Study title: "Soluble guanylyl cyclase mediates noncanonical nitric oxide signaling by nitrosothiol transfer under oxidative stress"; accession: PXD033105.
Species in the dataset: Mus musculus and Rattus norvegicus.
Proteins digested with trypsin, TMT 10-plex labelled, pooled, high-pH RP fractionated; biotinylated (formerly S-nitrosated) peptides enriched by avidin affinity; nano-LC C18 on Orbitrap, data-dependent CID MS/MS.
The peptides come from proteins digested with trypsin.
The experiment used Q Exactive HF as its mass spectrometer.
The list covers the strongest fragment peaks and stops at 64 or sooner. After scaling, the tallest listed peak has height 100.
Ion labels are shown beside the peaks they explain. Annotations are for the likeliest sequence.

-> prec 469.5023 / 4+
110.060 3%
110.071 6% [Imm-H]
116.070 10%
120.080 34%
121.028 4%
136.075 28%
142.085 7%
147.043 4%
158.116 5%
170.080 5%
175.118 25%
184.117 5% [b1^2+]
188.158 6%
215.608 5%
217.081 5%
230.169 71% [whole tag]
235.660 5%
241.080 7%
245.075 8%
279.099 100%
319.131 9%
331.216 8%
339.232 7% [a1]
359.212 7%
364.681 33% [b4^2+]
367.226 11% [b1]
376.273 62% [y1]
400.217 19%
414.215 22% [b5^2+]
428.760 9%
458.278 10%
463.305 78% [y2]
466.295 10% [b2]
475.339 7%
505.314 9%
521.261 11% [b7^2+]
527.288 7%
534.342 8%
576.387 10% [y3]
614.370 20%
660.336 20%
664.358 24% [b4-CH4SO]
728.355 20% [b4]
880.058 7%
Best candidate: [TMT6plex]-HVM[Oxidation]DVVDEELSK[TMT6plex]
Confidence: 99%
Intensity explained: 48%
Bond coverage: 8 of 11
Precursor neutral mass: 1873.980 Da